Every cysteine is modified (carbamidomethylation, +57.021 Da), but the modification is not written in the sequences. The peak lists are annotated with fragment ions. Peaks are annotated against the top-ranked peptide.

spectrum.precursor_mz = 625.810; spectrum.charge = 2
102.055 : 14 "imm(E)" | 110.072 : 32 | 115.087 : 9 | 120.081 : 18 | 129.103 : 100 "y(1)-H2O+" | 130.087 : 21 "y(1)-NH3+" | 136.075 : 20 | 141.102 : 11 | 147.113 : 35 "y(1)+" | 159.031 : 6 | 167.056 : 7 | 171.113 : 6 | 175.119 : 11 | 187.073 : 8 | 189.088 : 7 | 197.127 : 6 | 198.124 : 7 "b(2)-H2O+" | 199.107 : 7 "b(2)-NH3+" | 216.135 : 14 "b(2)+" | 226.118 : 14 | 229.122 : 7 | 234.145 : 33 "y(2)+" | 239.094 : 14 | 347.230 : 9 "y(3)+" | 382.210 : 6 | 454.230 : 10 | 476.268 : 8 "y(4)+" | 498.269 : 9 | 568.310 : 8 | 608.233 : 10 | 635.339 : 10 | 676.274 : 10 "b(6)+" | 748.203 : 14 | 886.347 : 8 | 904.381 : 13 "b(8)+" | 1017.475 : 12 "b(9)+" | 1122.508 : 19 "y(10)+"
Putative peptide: KSDEESVEISK
Estimated confidence: 0.99
PTMs: none; Monoisotopic mass: 1249.6038 Da; Intensity explained: 54%; Backbone bonds with an ion: 7 of 10; From protein: Bromodomain protein 1 (PF3D7_1033700, Q8IJ72)

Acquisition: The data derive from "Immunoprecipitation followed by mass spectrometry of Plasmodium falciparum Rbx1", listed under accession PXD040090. Derived from Plasmodium falciparum 3D7. Sample details: genotype: episomal PfRbx1-myc expression; treatment: Myc-Trap immunoprecipitation; extract: anti-Myc immunoprecipitate eluate. The enzyme used for digestion was trypsin. Fragmentation by HCD; spectra measured on Q Exactive HF.